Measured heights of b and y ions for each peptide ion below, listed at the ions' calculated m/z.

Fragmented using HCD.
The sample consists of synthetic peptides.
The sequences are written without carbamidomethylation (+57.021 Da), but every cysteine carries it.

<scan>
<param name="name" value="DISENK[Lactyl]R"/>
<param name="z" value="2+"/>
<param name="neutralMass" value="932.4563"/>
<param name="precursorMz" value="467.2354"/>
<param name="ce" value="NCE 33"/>
<mz_values>175.119 229.118 316.150 375.235 489.278 618.321 705.353</mz_values>
<intensity_values>0.109 0.097 0.010 0.038 0.163 0.119 1.000</intensity_values>
<ann>"y1" "b2" "b3" "y2" "y3" "y4" "y5"</ann>
</scan>

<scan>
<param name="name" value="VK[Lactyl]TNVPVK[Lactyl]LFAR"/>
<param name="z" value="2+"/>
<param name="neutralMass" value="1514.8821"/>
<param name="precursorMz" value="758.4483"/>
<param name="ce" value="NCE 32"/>
<mz_values>175.119 246.156 300.192 393.224 401.239 451.777 501.311 506.309 515.282 614.351 706.425 711.404 805.493 902.546 1001.614 1115.657 1216.705 1416.821</mz_values>
<intensity_values>0.270 0.057 0.532 0.050 0.152 0.028 0.016 0.063 0.145 0.134 0.034 0.006 0.021 1.000 0.133 0.143 0.638 0.003</intensity_values>
<ann>"y1" "y2" "b2" "y3" "b3" "y7++" "y8++" "y4" "b4" "b5" "y5" "b6" "y6" "y7" "y8" "y9" "y10" "y11"</ann>
</scan>

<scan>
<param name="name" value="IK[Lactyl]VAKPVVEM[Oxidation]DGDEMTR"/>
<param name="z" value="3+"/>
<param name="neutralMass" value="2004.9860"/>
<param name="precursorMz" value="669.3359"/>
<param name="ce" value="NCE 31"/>
<mz_values>175.119 204.107 314.207 326.142 355.234 407.207 413.276 454.302 484.313 536.250 550.205 592.341 678.366 697.800 708.298 735.879 761.847 797.366 800.400 808.529 823.325 907.598 916.444 946.958 970.360 1099.403 1198.471 1394.593 1599.793</mz_values>
<intensity_values>1.000 0.049 0.771 0.081 0.028 0.193 0.163 0.038 0.046 0.166 0.078 0.118 0.020 0.338 0.240 0.085 0.146 0.359 0.170 0.033 0.040 0.026 0.024 0.025 0.191 0.243 0.034 0.171 0.014</intensity_values>
<ann>"y1" "y3++" "b2" "y5++" "b6++" "y3" "b3" "b8++" "b4" "y4" "y9++" "b10++" "b12++" "y12++" "y6" "b13++" "y13++" "y14++" "b14++" "b7" "y7" "b8" "b16++" "y16++" "y8" "y9" "y10" "y12" "b14"</ann>
</scan>

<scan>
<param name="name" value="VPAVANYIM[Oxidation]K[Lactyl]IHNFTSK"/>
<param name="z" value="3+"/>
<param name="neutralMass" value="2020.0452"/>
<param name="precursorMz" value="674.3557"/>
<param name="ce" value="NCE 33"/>
<mz_values>147.113 197.128 234.145 268.166 596.304 653.845 733.363 792.398 827.917 877.451 912.969 1193.598</mz_values>
<intensity_values>0.704 0.705 0.406 0.987 0.369 0.340 1.000 0.415 0.437 0.442 0.439 0.376</intensity_values>
<ann>"y1" "b2" "y2" "b3" "y5" "y10++" "y6" "y12++" "y13++" "y14++" "y15++" "y9"</ann>
</scan>